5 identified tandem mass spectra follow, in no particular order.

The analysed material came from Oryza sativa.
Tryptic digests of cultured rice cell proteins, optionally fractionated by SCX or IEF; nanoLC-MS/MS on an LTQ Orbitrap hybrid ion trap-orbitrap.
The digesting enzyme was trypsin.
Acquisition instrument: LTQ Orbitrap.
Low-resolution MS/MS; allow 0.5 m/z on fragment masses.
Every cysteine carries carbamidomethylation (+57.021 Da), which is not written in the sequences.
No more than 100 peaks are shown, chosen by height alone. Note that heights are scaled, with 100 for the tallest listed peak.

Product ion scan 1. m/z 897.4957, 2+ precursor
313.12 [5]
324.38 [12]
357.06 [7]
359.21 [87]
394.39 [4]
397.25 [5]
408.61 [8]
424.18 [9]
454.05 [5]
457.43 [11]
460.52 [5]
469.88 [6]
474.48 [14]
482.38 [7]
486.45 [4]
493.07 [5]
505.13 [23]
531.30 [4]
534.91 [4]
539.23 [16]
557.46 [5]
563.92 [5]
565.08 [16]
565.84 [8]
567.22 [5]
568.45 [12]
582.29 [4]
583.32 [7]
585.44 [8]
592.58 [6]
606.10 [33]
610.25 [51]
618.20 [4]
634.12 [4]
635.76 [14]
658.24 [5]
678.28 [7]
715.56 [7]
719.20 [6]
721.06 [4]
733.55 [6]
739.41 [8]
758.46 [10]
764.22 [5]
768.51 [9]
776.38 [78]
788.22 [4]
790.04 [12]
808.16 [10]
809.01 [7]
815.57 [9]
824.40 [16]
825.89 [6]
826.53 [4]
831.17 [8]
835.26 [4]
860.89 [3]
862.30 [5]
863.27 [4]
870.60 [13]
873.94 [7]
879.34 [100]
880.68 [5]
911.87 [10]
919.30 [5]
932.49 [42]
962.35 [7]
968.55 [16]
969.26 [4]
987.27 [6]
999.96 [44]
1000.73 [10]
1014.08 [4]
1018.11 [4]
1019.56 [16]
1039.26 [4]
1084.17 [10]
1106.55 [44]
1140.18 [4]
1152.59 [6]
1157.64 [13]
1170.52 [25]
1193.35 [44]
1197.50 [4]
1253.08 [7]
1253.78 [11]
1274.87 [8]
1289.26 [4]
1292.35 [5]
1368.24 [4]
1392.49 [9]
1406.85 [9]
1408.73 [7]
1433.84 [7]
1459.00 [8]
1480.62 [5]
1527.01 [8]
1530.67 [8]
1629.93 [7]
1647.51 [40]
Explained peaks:
- 505.13: y5
- 606.10: y6 +T
- 719.20: y7 +L
- 776.38: y8 +G
- 932.49: y10 +GV
- 1019.56: y11 +S
- 1106.55: y12 +S
- 1193.35: y13 +S
- 1480.62: y16 +STV
- 862.30: b9
- 919.30: b10 +G
- 1647.51: b18
- 583.32: b6-H2O
- 1170.52: b13-H2O
- 1530.67: b17-H2O
Peptide matches:
1. LTVSTVSSSGVGLTSTAVK	99%
Molecular formula: C76H136N20O29; Theoretical neutral mass: 1792.9782 Da; Mass error: -0.8 ppm; Intensity explained: 30%; Neutral mass: 1792.977 Da; Residues the ladder does not order: L1-V3, S4-V6, S15-V18

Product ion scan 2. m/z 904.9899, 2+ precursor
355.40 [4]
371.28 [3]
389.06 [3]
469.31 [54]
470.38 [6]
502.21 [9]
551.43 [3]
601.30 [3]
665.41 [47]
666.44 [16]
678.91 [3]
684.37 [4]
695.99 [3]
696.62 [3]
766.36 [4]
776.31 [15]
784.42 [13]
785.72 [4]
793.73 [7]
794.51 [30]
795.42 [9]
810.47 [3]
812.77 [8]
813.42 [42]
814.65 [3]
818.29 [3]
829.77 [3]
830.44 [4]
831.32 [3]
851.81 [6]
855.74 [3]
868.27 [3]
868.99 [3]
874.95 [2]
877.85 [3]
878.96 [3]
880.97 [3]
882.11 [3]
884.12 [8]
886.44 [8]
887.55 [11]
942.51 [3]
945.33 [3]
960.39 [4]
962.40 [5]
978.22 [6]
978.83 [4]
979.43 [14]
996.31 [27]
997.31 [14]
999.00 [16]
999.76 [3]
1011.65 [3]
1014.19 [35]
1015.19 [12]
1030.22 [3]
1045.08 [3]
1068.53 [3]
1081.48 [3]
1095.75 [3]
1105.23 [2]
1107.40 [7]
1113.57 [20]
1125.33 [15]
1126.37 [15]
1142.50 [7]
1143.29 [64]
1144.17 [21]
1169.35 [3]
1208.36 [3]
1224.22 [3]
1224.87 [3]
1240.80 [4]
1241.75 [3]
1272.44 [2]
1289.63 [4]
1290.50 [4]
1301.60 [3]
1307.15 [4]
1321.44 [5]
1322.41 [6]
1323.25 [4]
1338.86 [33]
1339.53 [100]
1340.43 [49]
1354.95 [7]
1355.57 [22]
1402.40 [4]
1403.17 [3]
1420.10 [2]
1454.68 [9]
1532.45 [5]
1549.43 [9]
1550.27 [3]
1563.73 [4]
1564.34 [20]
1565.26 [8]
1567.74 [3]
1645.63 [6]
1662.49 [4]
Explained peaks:
- 389.06: y3 +EIK
- 502.21: y4 +L
- 601.30: y5 +V
- 813.42: y7 +PD
- 942.51: y8 +E
- 1113.57: y10 +NG
- 1355.57: y12 +NQ
- 1454.68: y13 +V
- 1567.74: y14 +L
- 784.42: y14++
- 810.47: b7
- 996.31: b9 +GE
- 979.43: b9-NH3
- 1289.63: b12-H2O
- 1290.50: b12-NH3
- 997.31: b9 isotope
Peptide matches:
1. LQLVNQNGEPDVLEIK	99%
Molecular formula: C79H133N21O27; Theoretical neutral mass: 1807.9680 Da; Mass error: -1.5 ppm; Intensity explained: 19%; Neutral mass: 1807.965 Da; Residues the ladder does not order: L1-Q2, N5-Q6, P10-D11, E14-K16

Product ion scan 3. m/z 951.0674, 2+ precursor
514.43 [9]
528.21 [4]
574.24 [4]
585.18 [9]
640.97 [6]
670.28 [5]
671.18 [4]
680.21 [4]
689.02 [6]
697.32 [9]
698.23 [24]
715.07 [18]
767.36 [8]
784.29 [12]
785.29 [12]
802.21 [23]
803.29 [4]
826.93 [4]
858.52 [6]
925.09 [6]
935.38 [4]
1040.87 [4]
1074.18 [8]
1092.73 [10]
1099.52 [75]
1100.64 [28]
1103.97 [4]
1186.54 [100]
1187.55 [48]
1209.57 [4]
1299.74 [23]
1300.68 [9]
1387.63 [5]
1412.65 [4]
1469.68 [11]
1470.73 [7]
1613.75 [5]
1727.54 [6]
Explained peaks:
- 514.43: y4
- 1099.52: y9
- 1186.54: y10 +S
- 1299.74: y11 +L
- 1412.65: y12 +L
- 1469.68: y13 +G
- 858.52: y15++ +FV
- 715.07: b7
- 802.21: b8 +S
- 1387.63: b13
- 1613.75: b15 +LI
- 585.18: b6-NH3
- 697.32: b7-H2O
- 698.23: b7-NH3
- 784.29: b8-H2O
- 785.29: b8-NH3
- 574.24: a6
- 803.29: b8 isotope
- 1100.64: y9 isotope
- 1187.55: y10 isotope
- 1300.68: y11 isotope
- 1470.73: y13 isotope
Peptide matches:
1. GQFVGLLSPLDFILILR	99%
Molecular formula: C92H149N21O22; Theoretical neutral mass: 1900.1186 Da; Mass error: +0.9 ppm; Intensity explained: 84%; Neutral mass: 1900.120 Da; Residues the ladder does not order: G1-Q2, F3-V4, P9-I13, L16-R17

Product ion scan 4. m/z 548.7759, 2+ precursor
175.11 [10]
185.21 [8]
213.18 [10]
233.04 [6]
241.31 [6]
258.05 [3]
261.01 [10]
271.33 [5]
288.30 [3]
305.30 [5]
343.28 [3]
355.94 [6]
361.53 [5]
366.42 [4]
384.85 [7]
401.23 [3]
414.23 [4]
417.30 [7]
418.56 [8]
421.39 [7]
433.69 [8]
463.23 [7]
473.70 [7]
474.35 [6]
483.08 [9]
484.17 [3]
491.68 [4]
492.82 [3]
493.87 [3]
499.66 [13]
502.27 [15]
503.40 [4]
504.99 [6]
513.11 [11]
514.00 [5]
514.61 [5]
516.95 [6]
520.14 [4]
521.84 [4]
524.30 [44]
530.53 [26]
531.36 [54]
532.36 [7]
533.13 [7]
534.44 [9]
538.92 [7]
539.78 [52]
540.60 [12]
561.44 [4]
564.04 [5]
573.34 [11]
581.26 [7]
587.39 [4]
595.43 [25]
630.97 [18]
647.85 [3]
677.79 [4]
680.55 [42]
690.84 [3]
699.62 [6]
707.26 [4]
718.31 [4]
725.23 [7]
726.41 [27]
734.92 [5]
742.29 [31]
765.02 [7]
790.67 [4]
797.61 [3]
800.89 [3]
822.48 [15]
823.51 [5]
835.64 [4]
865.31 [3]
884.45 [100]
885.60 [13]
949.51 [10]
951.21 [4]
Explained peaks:
- 175.11: y1 +R
- 524.30: y4 +YEG
- 595.43: y5 +A
- 726.41: y6 +M
- 884.45: y8 +SA
- 213.18: b2 +LV
- 502.27: b5 +SAM
- 573.34: b6 +A
- 433.69: y8-H2O++
- 718.31: b7-H2O
- 185.21: a2
- 474.35: a5
- 539.78: prec-H2O++
- 503.40: b5 isotope
- 885.60: y8 isotope
Peptide matches:
1. LVSAMAYEGR	99%
Molecular formula: C47H77N13O15S; Theoretical neutral mass: 1095.5383 Da; Mass error: -0.9 ppm; Intensity explained: 40%; Neutral mass: 1095.537 Da; Residues the ladder does not order: L1-V2, S3-A4, Y7-G9

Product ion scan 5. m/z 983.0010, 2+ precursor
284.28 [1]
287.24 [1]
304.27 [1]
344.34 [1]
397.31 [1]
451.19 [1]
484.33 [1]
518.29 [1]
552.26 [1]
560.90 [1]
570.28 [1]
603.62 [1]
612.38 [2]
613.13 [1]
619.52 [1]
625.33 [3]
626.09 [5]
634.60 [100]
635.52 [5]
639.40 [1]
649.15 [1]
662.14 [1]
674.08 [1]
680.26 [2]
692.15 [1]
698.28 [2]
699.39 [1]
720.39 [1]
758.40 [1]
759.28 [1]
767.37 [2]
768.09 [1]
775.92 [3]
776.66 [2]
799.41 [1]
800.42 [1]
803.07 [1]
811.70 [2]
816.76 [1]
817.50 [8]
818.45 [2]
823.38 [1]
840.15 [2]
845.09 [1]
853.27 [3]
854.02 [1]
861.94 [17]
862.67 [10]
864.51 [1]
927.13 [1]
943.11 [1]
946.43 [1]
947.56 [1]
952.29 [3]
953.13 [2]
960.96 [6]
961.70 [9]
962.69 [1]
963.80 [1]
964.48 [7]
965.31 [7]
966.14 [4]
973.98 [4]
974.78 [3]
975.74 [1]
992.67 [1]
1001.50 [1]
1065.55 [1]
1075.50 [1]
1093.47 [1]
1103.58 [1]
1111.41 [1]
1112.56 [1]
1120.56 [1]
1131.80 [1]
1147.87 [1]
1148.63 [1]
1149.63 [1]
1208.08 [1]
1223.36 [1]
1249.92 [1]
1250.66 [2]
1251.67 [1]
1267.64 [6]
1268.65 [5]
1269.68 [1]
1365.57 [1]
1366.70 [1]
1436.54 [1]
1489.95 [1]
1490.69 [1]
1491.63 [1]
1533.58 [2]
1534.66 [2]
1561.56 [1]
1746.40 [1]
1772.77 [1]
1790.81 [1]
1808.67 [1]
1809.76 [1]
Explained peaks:
- 817.50: y7
- 964.48: y8 +F
- 1267.64: y10 +FR
- 634.60: y10++
- 775.92: y13++ +PAD
- 811.70: y14++ +A
- 861.94: y15++ +T
- 698.28: b7
- 1250.66: y10-NH3
- 625.33: y10-H2O++
- 973.98: prec-H2O++
- 699.39: b7 isotope
- 818.45: y7 isotope
- 1251.67: y10-NH3 isotope
- 1268.65: y10 isotope
Peptide matches:
1. IETAPADFRFPTTNQTR	90%
Molecular formula: C86H133N25O28; Theoretical neutral mass: 1963.9752 Da; Mass error: +6.2 ppm; Intensity explained: 58%; Neutral mass: 1963.987 Da; Residues the ladder does not order: I1-E2, P5-D7, F8-R9, P11-R17